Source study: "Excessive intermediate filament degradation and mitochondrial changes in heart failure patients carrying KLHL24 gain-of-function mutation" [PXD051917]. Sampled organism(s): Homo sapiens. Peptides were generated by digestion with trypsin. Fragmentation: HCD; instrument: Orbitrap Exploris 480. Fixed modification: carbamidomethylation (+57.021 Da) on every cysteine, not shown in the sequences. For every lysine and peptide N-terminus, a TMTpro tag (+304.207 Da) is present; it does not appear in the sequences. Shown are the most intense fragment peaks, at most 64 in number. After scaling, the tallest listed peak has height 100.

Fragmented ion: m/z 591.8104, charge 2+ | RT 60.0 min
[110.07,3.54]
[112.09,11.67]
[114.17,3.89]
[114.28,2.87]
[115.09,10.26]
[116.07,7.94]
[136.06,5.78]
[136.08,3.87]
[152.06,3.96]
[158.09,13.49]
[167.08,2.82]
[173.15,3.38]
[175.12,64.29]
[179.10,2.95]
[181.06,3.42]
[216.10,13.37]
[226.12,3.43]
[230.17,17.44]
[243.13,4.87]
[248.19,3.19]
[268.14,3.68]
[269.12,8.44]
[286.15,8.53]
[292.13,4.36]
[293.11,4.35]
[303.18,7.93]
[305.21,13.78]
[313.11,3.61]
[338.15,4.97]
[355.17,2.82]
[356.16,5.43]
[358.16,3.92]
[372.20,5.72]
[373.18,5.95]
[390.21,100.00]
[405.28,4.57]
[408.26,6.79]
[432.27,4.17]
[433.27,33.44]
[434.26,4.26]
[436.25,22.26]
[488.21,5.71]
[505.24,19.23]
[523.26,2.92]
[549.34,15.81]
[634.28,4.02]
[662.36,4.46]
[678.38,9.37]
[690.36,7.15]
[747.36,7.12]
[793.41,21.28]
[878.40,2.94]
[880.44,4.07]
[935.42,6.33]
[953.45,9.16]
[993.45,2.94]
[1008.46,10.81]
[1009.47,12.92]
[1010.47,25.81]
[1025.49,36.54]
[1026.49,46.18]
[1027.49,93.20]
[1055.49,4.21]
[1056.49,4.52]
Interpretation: MLEDSQR
Match confidence: 99%
PTMs: only the fixed ones; Monoisotopic mass: 1181.6035 Da; Intensity explained: 46%
Peak annotations:
[110.07,3.54] n/a
[112.09,11.67] imm(R-17)
[114.17,3.89] n/a
[114.28,2.87] n/a
[115.09,10.26] n/a
[116.07,7.94] n/a
[136.06,5.78] n/a
[136.08,3.87] n/a
[152.06,3.96] n/a
[158.09,13.49] y1-17
[167.08,2.82] n/a
[173.15,3.38] n/a
[175.12,64.29] y1
[179.10,2.95] n/a
[181.06,3.42] n/a
[216.10,13.37] internal SQ
[226.12,3.43] n/a
[230.17,17.44] n/a
[243.13,4.87] internal LE
[248.19,3.19] n/a
[268.14,3.68] n/a
[269.12,8.44] n/a
[286.15,8.53] y2-17
[292.13,4.36] n/a
[293.11,4.35] n/a
[303.18,7.93] y2
[305.21,13.78] cleaved tag
[313.11,3.61] n/a
[338.15,4.97] n/a
[355.17,2.82] n/a
[356.16,5.43] n/a
[358.16,3.92] internal LED
[372.20,5.72] y3-18
[373.18,5.95] y3-17
[390.21,100.00] y3
[405.28,4.57] n/a
[408.26,6.79] a1
[432.27,4.17] n/a
[433.27,33.44] n/a
[434.26,4.26] n/a
[436.25,22.26] b1
[488.21,5.71] y4-17
[505.24,19.23] y4
[523.26,2.92] n/a
[549.34,15.81] b2
[634.28,4.02] y5
[662.36,4.46] n/a
[678.38,9.37] b3
[690.36,7.15] n/a
[747.36,7.12] y6
[793.41,21.28] b4
[878.40,2.94] n/a
[880.44,4.07] b5
[935.42,6.33] n/a
[953.45,9.16] n/a
[993.45,2.94] n/a
[1008.46,10.81] n/a
[1009.47,12.92] n/a
[1010.47,25.81] n/a
[1025.49,36.54] n/a
[1026.49,46.18] n/a
[1027.49,93.20] n/a
[1055.49,4.21] n/a
[1056.49,4.52] n/a